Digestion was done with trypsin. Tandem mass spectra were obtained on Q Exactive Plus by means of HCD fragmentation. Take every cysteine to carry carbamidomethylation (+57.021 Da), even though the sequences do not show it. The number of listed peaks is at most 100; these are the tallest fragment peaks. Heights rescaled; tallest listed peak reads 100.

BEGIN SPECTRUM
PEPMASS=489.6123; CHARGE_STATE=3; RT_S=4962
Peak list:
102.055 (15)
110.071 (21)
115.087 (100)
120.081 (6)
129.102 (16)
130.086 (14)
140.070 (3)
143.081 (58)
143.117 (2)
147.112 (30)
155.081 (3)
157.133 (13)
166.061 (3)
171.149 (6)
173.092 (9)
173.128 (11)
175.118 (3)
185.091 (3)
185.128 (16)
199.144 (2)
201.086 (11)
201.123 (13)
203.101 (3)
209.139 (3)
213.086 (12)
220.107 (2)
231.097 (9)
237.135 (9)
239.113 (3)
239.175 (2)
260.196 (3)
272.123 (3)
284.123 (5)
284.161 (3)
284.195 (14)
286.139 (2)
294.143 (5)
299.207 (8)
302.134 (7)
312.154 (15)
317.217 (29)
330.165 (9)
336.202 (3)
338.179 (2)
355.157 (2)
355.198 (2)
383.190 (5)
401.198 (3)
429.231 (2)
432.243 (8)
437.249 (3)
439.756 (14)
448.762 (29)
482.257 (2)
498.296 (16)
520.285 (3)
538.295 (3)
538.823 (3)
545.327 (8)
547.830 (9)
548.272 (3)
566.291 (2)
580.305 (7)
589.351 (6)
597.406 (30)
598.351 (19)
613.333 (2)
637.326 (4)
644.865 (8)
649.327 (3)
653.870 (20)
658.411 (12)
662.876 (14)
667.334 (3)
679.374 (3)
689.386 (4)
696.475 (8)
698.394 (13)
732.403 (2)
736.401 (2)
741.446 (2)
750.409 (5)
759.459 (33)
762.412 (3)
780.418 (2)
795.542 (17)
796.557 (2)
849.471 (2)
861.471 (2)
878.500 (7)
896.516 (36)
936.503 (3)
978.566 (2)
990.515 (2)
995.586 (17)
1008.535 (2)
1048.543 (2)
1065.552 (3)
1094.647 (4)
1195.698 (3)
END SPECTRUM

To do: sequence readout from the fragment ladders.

From precursor m/z 489.6123 and charge 3+, the neutral mass comes to 1465.815 Da.

y series, read from the C-terminus, starting from water plus a proton (19.018):
y1 147.112: +128.094 = K
y2 260.196: +113.084 = L/I
y3 317.217: +57.021 = G
y4 432.243: +115.026 = D
y5 545.327: +113.084 = L/I
y6 658.411: +113.084 = L/I
y7 759.459: +101.048 = T
y8 896.516: +137.057 = H
y9 995.586: +99.070 = V
y10 1094.647: +99.061 = V
y11 1195.698: +101.051 = T
Difference between MH+ and the last y ion: 271.12 = a gap, perhaps D + R

Stepping through the b ions from the N-terminus, beginning from a proton (1.007):
b2 143.081: +142.074 = perhaps A + A
b3 272.123: +129.042 = E

Combined: (142.074 Da)ETVVHTLLDGLK. These steps give only the mass of each gap. Each L may be isoleucine.

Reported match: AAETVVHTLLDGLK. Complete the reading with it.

142.074 Da is AA, whose residues add up to 142.074.
Whole peptide: calculated 1465.814 Da, measured 1465.815.

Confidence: 99%
Fragment matches: [(102.06, "Imm-E"), (110.07, "Imm-H"), (115.09, "a2"), (129.10, "y1-H2O"), (130.09, "y1-NH3"), (143.08, "b2"), (147.11, "y1"), (171.15, "VV-CO internal"), (173.09, "AE-CO internal"), (173.13, "TV-CO internal"), (199.14, "VV internal"), (201.09, "AE internal"), (201.12, "TV internal"), (203.10, "ET-CO internal"), (209.14, "VH-CO internal"), (213.09, "ET-H2O internal"), (231.10, "ET internal"), (237.14, "VH internal"), (239.11, "HT internal"), (260.20, "y2"), (272.12, "b3"), (284.12, "AET-H2O internal"), (286.14, "LDG internal"), (299.21, "y3-H2O"), (302.13, "AET internal"), (312.15, "ETV-H2O internal"), (317.22, "y3"), (330.17, "ETV internal"), (336.20, "VVH internal"), (338.18, "VHT internal"), (355.16, "b4-H2O"), (401.20, "AETV internal"), (429.23, "ETVV internal"), (432.24, "y4"), (437.25, "TVVH internal"), (439.76, "y8-H2O^2"), (448.76, "y8^2"), (498.30, "y9^2"), (538.82, "y10-H2O^2"), (545.33, "y5"), (547.83, "y10^2"), (589.35, "y11-H2O^2"), (598.35, "y11^2"), (653.87, "y12-H2O^2"), (658.41, "y6"), (662.88, "y12^2"), (689.39, "y13-H2O^2"), (698.39, "y13^2"), (741.45, "y7-H2O"), (759.46, "y7"), (878.50, "y8-H2O"), (896.52, "y8"), (978.57, "y9-NH3"), (995.59, "y9"), (1094.65, "y10"), (1195.70, "y11")]